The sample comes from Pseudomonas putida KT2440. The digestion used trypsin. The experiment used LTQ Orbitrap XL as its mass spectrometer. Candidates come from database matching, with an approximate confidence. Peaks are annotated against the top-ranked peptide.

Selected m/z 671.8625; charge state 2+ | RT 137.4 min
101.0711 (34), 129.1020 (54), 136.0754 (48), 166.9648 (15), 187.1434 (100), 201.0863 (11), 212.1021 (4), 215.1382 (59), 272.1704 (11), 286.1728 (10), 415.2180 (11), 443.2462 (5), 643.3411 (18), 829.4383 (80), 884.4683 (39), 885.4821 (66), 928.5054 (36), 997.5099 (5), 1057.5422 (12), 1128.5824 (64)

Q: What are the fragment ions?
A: a2 at 187.1434; internal-AE at 201.0863; b2 at 215.1382; y2 at 272.1704; b3 at 286.1728; b4 at 415.2180; y5 at 643.3411; b8 at 829.4383; y8 at 928.5054; y9 at 1057.5422; y10 at 1128.5824

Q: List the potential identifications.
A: TLAEVSVEEIPR (confident)

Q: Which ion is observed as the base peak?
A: m/z: 187.1434 | Ion: a2 | Description: the first 2 residues (TL), charge 1+, minus CO

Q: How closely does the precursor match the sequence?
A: -2.6 ppm, based on a calculated m/z of 671.8643.

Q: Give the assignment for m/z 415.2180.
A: It is b4 at m/z 415.2180: the first 4 residues (TLAE), charge 1+.

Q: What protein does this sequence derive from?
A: DNA repair protein RadA (radA, Q88E24), residues 62 to 73.